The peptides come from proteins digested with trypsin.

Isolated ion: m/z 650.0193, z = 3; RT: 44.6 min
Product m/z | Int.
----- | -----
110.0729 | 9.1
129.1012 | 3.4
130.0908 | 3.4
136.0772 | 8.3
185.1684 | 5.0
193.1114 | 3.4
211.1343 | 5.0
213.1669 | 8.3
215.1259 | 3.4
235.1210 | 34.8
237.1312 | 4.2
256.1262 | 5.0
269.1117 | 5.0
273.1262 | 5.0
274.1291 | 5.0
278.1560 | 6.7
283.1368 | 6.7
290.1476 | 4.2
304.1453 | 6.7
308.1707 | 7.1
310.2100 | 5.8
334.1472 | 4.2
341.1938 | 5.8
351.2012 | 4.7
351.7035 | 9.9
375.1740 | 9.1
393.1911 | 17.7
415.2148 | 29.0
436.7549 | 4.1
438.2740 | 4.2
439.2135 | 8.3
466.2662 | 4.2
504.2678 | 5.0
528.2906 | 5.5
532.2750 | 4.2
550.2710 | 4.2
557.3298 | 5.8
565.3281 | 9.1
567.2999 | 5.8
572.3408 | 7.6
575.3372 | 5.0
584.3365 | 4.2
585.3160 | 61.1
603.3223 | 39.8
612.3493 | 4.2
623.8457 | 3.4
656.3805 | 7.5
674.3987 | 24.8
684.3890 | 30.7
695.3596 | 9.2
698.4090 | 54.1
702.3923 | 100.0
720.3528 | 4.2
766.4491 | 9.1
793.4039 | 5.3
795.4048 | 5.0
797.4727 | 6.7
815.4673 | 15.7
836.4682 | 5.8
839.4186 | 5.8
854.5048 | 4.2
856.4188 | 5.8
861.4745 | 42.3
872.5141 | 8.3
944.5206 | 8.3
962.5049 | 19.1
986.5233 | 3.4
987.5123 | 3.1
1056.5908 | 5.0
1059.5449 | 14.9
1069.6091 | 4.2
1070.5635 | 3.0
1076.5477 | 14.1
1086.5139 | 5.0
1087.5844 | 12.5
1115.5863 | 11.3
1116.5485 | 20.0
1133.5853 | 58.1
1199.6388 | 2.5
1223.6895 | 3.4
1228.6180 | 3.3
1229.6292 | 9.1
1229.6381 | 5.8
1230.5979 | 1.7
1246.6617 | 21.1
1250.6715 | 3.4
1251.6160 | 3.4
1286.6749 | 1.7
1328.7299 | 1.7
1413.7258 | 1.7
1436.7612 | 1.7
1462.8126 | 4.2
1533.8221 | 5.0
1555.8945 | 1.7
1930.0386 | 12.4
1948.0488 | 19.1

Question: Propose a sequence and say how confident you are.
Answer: HPSAPLVIGNTYLGLHMK (99%)

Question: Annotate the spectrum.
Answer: y2 at 278.1560 | y3 at 415.2148 | y4 at 528.2906 | y5 at 585.3160 | y6 at 698.4090 | y7 at 861.4745 | y8 at 962.5049 | y9 at 1076.5477 | y10 at 1133.5853 | y10^2 at 567.2999 | y11 at 1246.6617 | y11^2 at 623.8457 | y14 at 1555.8945 | b2 at 235.1210 | b4 at 393.1911 | b6 at 603.3223 | b7 at 702.3923 | b7^2 at 351.7035 | b8 at 815.4673 | b9 at 872.5141 | b9^2 at 436.7549 | b10 at 986.5233 | b11 at 1087.5844 | b12 at 1250.6715 | b15 at 1533.8221 | y6-NH3^2 at 341.1938 | y8-H2O at 944.5206 | y9-NH3 at 1059.5449 | y10-H2O at 1115.5863 | y10-NH3 at 1116.5485 | y11-NH3 at 1229.6381 | y12-NH3 at 1328.7299 | b3-H2O at 304.1453 | b4-H2O at 375.1740 | b7-H2O at 684.3890 | b8-H2O at 797.4727 | b9-H2O at 854.5048 | b11-NH3 at 1070.5635 | a6 at 575.3372 | a7 at 674.3987 | parent at 1948.0488 | GLHM internal at 439.2135 | PSAPL internal at 466.2662 | imm. H at 110.0729 | imm. Y at 136.0772